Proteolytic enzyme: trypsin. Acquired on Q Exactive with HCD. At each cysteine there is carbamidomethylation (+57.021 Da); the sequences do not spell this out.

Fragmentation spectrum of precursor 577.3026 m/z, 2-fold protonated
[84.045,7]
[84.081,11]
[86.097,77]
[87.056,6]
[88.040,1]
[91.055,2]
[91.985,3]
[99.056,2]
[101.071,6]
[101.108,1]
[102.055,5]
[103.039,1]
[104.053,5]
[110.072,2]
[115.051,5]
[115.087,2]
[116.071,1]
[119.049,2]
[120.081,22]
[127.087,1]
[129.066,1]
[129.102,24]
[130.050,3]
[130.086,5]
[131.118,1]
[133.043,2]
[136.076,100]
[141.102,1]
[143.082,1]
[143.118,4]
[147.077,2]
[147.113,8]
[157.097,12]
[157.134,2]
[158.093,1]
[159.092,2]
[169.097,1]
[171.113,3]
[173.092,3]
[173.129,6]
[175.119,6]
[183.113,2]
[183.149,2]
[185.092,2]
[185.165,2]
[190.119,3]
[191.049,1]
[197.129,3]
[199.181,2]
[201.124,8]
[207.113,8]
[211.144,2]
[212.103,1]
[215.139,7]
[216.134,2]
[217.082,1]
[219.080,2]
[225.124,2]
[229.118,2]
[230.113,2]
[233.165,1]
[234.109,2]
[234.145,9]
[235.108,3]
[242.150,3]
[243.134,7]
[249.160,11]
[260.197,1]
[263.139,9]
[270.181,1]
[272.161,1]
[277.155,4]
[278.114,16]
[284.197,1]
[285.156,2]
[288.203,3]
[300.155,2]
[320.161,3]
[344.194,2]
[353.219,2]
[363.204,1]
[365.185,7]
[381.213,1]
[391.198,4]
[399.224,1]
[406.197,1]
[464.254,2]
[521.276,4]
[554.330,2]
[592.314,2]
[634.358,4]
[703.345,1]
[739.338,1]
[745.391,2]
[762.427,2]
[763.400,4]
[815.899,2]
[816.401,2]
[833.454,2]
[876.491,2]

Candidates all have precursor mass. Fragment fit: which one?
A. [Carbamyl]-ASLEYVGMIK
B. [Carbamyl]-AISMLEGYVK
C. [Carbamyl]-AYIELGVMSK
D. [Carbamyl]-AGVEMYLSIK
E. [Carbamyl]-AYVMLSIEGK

Final answer: C, [Carbamyl]-AYIELGVMSK.

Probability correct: 85%
Fragment annotation:
  136.08 imm(Y)
  86.10 imm(L/I)
  129.10 y1-H2O
  278.11 b2
  157.10 int(GV)
  249.16 int(YI-CO)
  84.08 imm(K-NH3)
  234.15 y2
  147.11 y1
  84.05 imm(E-H2O)
  365.19 y3
  215.14 int(IE-CO)
  243.13 int(IE)
  87.06 a1
  104.05 imm(M)
  130.09 y1-NH3
  115.05 b1
  102.06 imm(E)
  763.40 y7
  634.36 y6
  521.28 y5
  143.12 int(LG-CO)
  277.16 int(YI)
  391.20 b3
  171.11 int(LG)
  300.16 int(ELG)
  225.12 int(IE-H2O)
  216.13 y2-H2O
  876.49 y8
  745.39 y7-H2O
  464.25 y4
  219.08 int(MS)
  270.18 int(LGV)
  406.20 int(YIE)
  363.20 a3
  101.11 imm(K)
  399.22 int(ELGV)